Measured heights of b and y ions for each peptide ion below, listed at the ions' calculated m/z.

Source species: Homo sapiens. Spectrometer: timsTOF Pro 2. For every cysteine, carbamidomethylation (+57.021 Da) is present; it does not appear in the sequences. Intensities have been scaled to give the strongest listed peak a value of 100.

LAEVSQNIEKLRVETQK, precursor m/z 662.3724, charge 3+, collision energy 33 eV
peak 314.171 I=20 "b3",
peak 376.219 I=19 "y3",
peak 413.239 I=28 "b4",
peak 500.271 I=24 "b5",
peak 501.309 I=30 "y8²⁺",
peak 505.262 I=6 "y4",
peak 565.830 I=22 "y9²⁺",
peak 604.330 I=33 "y5",
peak 622.372 I=32 "y10²⁺",
peak 679.394 I=27 "y11²⁺",
peak 691.394 I=29 "b12²⁺",
peak 740.928 I=12 "b13²⁺",
peak 742.373 I=19 "b7",
peak 743.423 I=9 "y12²⁺",
peak 760.431 I=36 "y6",
peak 786.939 I=100 "y13²⁺",
peak 805.449 I=23 "b14²⁺",
peak 836.473 I=38 "y14²⁺",
peak 855.973 I=31 "b15²⁺",
peak 873.515 I=18 "y7",
peak 900.994 I=32 "y15²⁺",
peak 920.002 I=27 "b16²⁺",
peak 936.513 I=24 "y16²⁺",
peak 1130.653 I=13 "y9",
peak 1243.737 I=10 "y10",
peak 1357.780 I=3 "y11"

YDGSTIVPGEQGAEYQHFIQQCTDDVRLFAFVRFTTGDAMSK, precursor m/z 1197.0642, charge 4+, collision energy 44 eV
peak 336.119 I=82 "b3",
peak 524.199 I=99 "b5",
peak 637.283 I=37 "b6",
peak 736.351 I=100 "b7",
peak 1019.468 I=49 "b10",
peak 1147.527 I=46 "b11"

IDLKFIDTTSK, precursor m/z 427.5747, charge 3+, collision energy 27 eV
peak 234.145 I=32 "y2",
peak 332.679 I=34 "y6²⁺",
peak 335.193 I=42 "y3",
peak 436.240 I=54 "y4",
peak 470.261 I=45 "y8²⁺",
peak 526.803 I=51 "y9²⁺",
peak 551.267 I=50 "y5",
peak 617.366 I=100 "b5",
peak 664.351 I=29 "y6",
peak 811.420 I=42 "y7",
peak 845.477 I=30 "b7",
peak 939.515 I=29 "y8"

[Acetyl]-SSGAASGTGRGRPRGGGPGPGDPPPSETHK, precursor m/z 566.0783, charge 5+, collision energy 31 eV
peak 398.203 I=63 "y7²⁺",
peak 446.730 I=100 "y8²⁺",
peak 544.266 I=88 "b12²⁺",
peak 601.294 I=25 "y5",
peak 698.347 I=49 "y6",
peak 699.353 I=57 "b15²⁺",
peak 795.400 I=32 "y7",
peak 892.452 I=40 "y8"